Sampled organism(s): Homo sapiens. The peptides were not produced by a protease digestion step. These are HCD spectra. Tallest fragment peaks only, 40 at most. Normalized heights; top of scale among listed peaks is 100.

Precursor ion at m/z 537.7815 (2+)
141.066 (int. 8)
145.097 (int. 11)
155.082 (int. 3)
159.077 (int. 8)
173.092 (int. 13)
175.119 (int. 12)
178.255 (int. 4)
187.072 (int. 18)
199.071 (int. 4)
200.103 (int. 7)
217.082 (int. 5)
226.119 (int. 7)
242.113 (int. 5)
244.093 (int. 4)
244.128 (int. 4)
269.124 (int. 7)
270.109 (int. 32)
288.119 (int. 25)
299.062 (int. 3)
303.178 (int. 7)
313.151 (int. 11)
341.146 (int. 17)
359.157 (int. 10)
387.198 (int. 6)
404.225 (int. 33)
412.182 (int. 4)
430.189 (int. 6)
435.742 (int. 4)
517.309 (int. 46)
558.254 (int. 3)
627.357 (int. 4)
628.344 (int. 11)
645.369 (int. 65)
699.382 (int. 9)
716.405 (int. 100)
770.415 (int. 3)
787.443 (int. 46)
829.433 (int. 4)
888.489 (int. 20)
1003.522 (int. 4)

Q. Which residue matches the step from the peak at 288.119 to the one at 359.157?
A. gap=71.038; residue=alanine (A); residue mass=71.037

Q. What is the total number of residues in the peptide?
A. 10 residues in total.

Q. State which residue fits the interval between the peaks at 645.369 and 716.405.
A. The peaks are 71.036 apart, matching alanine (A) with residue mass 71.037.

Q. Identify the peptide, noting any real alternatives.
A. ADTAAQITQR (prob. 0.99)

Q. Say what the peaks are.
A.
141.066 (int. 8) [none]
145.097 (int. 11) [int(TA-CO)]
155.082 (int. 3) [int(TA-H2O)]
159.077 (int. 8) [a2]
173.092 (int. 13) [int(TA)]
175.119 (int. 12) [y1]
178.255 (int. 4) [none]
187.072 (int. 18) [b2]
199.071 (int. 4) [int(DT-H2O)]
200.103 (int. 7) [int(AQ)]
217.082 (int. 5) [int(DT)]
226.119 (int. 7) [int(TAA-H2O)]
242.113 (int. 5) [none]
244.093 (int. 4) [none]
244.128 (int. 4) [int(TAA)]
269.124 (int. 7) [none]
270.109 (int. 32) [b3-H2O]
288.119 (int. 25) [b3]
299.062 (int. 3) [none]
303.178 (int. 7) [y2]
313.151 (int. 11) [none]
341.146 (int. 17) [b4-H2O]
359.157 (int. 10) [b4]
387.198 (int. 6) [y3-NH3]
404.225 (int. 33) [y3]
412.182 (int. 4) [b5-H2O]
430.189 (int. 6) [b5]
435.742 (int. 4) [y8-H2O(2+)]
517.309 (int. 46) [y4]
558.254 (int. 3) [b6]
627.357 (int. 4) [y5-H2O]
628.344 (int. 11) [y5-NH3]
645.369 (int. 65) [y5]
699.382 (int. 9) [y6-NH3]
716.405 (int. 100) [y6]
770.415 (int. 3) [y7-NH3]
787.443 (int. 46) [y7]
829.433 (int. 4) [none]
888.489 (int. 20) [y8]
1003.522 (int. 4) [y9]

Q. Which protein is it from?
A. HLA class I histocompatibility antigen, B alpha chain (HLA-B, P01889), residues 160 to 169; number of other genes with the same peptide: 1.

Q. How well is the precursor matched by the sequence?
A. The calculated m/z equals 537.7805; accordingly, the error equals +1.8 ppm.

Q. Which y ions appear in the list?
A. y1, y2, y3, y4, y5, y6, y7, y8 and y9.